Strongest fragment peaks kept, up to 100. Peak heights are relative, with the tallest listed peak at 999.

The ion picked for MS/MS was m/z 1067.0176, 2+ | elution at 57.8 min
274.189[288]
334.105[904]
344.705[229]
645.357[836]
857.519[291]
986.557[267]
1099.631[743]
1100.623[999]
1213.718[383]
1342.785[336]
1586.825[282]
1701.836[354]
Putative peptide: ADM(+15.99)VDDEEILELVELEVR, probability 90%
Mods: oxidation on M3; Calculated monoisotopic mass: 2132.0195 Da; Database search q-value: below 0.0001; Source protein: Elongation factor Tu (tuf, A0A9R0NR97); Species: Amycolatopsis mediterranei; Neutral mass: 2132.021 Da
Ions assigned:
- 274.19: y2
- 645.36: y5
- 857.52: y7
- 986.56: y8
- 1099.63: y9
- 334.11: b3

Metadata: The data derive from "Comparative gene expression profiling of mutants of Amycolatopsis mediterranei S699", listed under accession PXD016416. The sample derives from Amycolatopsis mediterranei S699. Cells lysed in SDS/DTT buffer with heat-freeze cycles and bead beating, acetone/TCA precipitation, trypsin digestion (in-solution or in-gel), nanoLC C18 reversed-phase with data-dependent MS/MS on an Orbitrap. Conditions of this sample: material: cells. Protease used: trypsin. Instrument | Q Exactive.